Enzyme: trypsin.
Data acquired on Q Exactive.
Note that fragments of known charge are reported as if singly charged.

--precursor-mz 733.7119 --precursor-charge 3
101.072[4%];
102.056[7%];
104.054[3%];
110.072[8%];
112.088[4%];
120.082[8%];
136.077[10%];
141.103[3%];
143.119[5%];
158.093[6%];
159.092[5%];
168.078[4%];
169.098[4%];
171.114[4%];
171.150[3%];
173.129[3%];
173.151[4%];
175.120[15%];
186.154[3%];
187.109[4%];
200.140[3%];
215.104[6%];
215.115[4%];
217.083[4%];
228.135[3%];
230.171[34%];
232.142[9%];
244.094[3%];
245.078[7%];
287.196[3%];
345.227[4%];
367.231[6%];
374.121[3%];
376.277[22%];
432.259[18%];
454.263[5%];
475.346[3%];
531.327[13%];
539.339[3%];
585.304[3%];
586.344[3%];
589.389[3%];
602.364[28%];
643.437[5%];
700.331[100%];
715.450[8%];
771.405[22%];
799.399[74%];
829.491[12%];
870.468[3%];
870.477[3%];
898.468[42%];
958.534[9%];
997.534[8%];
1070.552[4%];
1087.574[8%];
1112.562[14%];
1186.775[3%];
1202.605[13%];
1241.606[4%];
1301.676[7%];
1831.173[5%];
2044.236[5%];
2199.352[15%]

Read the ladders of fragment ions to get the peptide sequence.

The precursor sits at m/z 733.7119 with charge 3+, so the neutral mass is 2198.114 Da.

y ions: C-terminus first, starting mass water plus a proton (19.018):
y1 175.120: +156.102 = R
y2 232.142: +57.022 = G
y3 345.227: +113.085 = L/I
y4 432.259: +87.032 = S
y5 531.327: +99.068 = V
y6 602.364: +71.037 = A
y7 715.450: +113.086 = L/I
y8 829.491: +114.041 = N
y9 958.534: +129.043 = E
y10 1087.574: +129.040 = E
y11 1202.605: +115.031 = D
y12 1301.676: +99.071 = V
The whole peptide (MH+) lies 897.45 above the last y ion, matching an unread stretch

b series, read from the N-terminus, beginning at a proton (1.007):
b1 367.231: +366.224 = H with the terminal +229.16
b2 454.263: +87.032 = S
b3 585.304: +131.041 = M
b4 700.331: +115.027 = D
b5 799.399: +99.068 = V
b6 898.468: +99.069 = V
b7 997.534: +99.066 = V
b8 1112.562: +115.028 = D
b9 1241.606: +129.044 = E

The assignment is [TMT6plex]-HSMDVVVDEENLAVSIGR, and calculation gives its mass as 2198.120 Da. These steps cannot tell L from I.

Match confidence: secure, 99%
What each peak is: y(1) = 175.120, y(2) = 232.142, y(3) = 345.227, y(4) = 432.259, y(5) = 531.327, y(6) = 602.364, y(7) = 715.450, y(8) = 829.491, y(9) = 958.534, y(10) = 1087.574, y(11) = 1202.605, y(12) = 1301.676, b(1) = 367.231, b(2) = 454.263, b(3) = 585.304, b(4) = 700.331, b(5) = 799.399, b(6) = 898.468, b(7) = 997.534, b(8) = 1112.562, b(9) = 1241.606, y(1)-NH3 = 158.093, y(2)-NH3 = 215.115, y(10)-NH3 = 1070.552, a(5) = 771.405, a(6) = 870.477, internal AV-CO = 143.119, internal VS-H2O = 169.098, internal AV = 171.114, internal VS = 187.109, internal NL-CO = 200.140, internal DV = 215.104, internal DE-CO = 217.083, internal NL = 228.135, internal EN = 244.094, internal DE = 245.078, internal DEE = 374.121, immonium E = 102.056, immonium M = 104.054, immonium H = 110.072, immonium R-NH3 = 112.088, intact tag = 230.171